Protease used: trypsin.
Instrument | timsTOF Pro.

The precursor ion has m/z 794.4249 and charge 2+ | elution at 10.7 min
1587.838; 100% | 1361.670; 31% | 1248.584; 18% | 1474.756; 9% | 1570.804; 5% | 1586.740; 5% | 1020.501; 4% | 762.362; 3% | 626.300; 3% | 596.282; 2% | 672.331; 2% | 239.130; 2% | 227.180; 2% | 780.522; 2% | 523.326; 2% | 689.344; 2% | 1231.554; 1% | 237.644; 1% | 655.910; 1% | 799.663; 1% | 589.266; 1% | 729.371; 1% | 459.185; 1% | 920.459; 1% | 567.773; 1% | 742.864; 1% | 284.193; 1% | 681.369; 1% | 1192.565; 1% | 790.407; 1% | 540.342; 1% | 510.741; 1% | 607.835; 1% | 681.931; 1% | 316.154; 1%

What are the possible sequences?
ILIGGNTETEQKER
Probability correct: 99%

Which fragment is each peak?
| m/z | ion |
|---|---|
| 790.407 | y6 |
| 1020.501 | y8 |
| 567.773 | y9^2 |
| 596.282 | y10^2 |
| 1248.584 | y11 |
| 1361.670 | y12 |
| 1474.756 | y13 |
| 672.331 | y5-NH3 |
| 1231.554 | y11-NH3 |
| 729.371 | y13-NH3^2 |
| 1587.838 | p |